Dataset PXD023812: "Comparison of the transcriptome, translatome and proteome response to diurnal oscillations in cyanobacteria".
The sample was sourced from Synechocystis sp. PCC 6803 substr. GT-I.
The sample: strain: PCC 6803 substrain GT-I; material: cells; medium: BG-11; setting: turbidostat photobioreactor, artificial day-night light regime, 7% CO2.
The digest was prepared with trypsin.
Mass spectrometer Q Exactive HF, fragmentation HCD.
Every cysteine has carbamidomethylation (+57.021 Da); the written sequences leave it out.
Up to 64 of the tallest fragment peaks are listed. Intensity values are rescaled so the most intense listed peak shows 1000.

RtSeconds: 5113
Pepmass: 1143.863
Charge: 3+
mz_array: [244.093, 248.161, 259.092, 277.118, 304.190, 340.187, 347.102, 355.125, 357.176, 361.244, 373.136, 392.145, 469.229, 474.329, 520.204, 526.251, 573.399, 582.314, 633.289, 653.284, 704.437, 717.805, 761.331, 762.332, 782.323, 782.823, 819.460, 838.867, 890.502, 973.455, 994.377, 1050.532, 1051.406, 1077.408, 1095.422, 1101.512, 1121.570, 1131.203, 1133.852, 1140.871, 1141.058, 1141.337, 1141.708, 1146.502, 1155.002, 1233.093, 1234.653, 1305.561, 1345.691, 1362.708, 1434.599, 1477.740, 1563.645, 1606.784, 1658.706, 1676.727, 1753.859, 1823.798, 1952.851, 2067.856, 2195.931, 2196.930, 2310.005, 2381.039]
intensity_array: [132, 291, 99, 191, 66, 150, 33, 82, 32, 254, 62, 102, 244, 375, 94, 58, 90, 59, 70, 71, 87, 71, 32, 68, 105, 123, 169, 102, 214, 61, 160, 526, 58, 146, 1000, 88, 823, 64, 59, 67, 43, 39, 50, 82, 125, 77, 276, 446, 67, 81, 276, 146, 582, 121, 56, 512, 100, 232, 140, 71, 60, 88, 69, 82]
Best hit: (pyro)-QADDSLDHETPIEELFEDQLACADMVLLTK
Reliability: 0.99
Not ruled out: nothing close
Formula: C147H229N35O55S2
Intensity explained: 90%
Bond coverage: 19 of 29
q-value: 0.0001
Protein match: CobW protein (cobW, Q55822)
Protein positions: 163-192
Neutral mass: 3428.567 Da
Identified fragments:
b10 1095.422
y10 1121.570
b14 1563.645
y9 1050.532
b15 1676.727
b12 1305.561
y4 474.329
y2 248.161
b13 1434.599
y11 1234.653
y3 361.244
PIEE internal 469.229
b16 1823.798
y8 890.502
FE internal 277.118
y7 819.460
b9 994.377
PIE internal 340.187
y13 1477.740
b10-H2O 1077.408
b17 1952.851
DQ internal 244.093
b20 2+ 1155.002
b14 2+ 13C 782.823
y14 1606.784
b14 2+ 782.323
FED internal 392.145
b15 2+ 838.867
y15 1753.859
EE internal 259.092
FEDQ internal 520.204
y5 573.399
b19 13C 2196.930
y6 704.437
b20-NH3 2+ 1146.502
EDQ-H2O internal 355.125
y12 1362.708
b18 2067.856
b12 2+ 653.284
b13 2+ 717.805
y12-NH3 1345.691
EDQ internal 373.136
b19 2195.931
PIEEL internal 582.314
b15-H2O 1658.706
CAD internal 347.102
DQL internal 357.176